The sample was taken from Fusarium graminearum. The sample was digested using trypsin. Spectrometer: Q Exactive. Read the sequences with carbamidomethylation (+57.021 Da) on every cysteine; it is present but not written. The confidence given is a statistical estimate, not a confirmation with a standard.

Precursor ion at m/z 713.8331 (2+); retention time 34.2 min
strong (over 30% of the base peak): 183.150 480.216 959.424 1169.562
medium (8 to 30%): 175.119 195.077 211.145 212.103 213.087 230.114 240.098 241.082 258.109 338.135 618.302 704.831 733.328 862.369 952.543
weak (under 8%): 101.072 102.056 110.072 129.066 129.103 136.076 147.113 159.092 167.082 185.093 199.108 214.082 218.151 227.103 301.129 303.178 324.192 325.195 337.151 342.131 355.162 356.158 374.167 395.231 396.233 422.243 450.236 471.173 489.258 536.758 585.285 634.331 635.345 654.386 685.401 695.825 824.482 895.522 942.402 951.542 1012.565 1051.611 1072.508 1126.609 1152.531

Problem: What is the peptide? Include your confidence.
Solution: QEPLPEDEWQR
Reliability: 0.99
Runners-up: none in contention

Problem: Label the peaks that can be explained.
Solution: 101.07 (a1) | 102.06 (immonium E) | 159.09 (immonium W) | 175.12 (y1) | 183.15 (int(PL-CO)) | 199.11 (int(EP-CO)) | 211.15 (int(PL)) | 227.10 (int(EP)) | 230.11 (a2) | 240.10 (b2-H2O) | 241.08 (b2-NH3) | 258.11 (b2) | 303.18 (y2) | 337.15 (b3-H2O) | 338.14 (b3-NH3) | 342.13 (int(PED)) | 355.16 (b3) | 450.24 (b4-H2O) | 471.17 (int(PEDE)) | 480.22 (y7++) | 489.26 (y3) | 536.76 (y8++) | 585.29 (y9++) | 618.30 (y4) | 704.83 (precursor-H2O++) | 733.33 (y5) | 862.37 (y6) | 942.40 (y7-NH3) | 959.42 (y7) | 1072.51 (y8) | 1152.53 (y9-NH3) | 1169.56 (y9)

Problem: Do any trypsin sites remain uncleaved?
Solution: Missed cleavages: none.

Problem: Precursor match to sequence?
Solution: The expected m/z is 713.8335, making the error -0.6 ppm.

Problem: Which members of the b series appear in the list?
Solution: b2 and b3.